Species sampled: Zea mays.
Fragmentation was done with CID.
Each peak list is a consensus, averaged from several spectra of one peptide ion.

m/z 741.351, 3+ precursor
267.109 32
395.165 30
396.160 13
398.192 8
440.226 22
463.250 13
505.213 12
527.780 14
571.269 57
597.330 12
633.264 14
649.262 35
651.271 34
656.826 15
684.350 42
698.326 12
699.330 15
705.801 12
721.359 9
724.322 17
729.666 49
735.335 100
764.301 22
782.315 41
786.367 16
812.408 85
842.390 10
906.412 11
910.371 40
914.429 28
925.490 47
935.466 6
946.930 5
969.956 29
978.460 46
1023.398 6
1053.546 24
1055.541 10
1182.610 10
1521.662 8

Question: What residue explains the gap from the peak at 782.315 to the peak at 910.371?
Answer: They sit 128.056 apart, and that matches glutamine (Q) (residue mass 128.059).

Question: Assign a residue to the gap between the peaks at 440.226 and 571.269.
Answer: The observed gap, 131.043, agrees with the residue mass of methionine (M), 131.040.

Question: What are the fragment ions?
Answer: 440.226 -> y3, 571.269 -> y4, 684.350 -> y5, 812.408 -> y6, 925.490 -> y7, 463.250 -> y7^2, 1053.546 -> y8, 656.826 -> y10^2, 786.367 -> y12^2, 914.429 -> y14^2, 978.460 -> y15^2, 698.326 -> y16^3, 267.109 -> b2, 395.165 -> b3, 651.271 -> b5, 782.315 -> b6, 910.371 -> b7, 649.262 -> b10^2, 705.801 -> b11^2, 398.192 -> y6-NH3^2, 969.956 -> y15-NH3^2, 505.213 -> b4-H2O, 633.264 -> b5-H2O, 764.301 -> b6-H2O, 1023.398 -> b8-H2O, 735.335 -> p-H2O^3

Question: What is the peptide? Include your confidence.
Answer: EHQQQMQMQQLQLMHQR 99%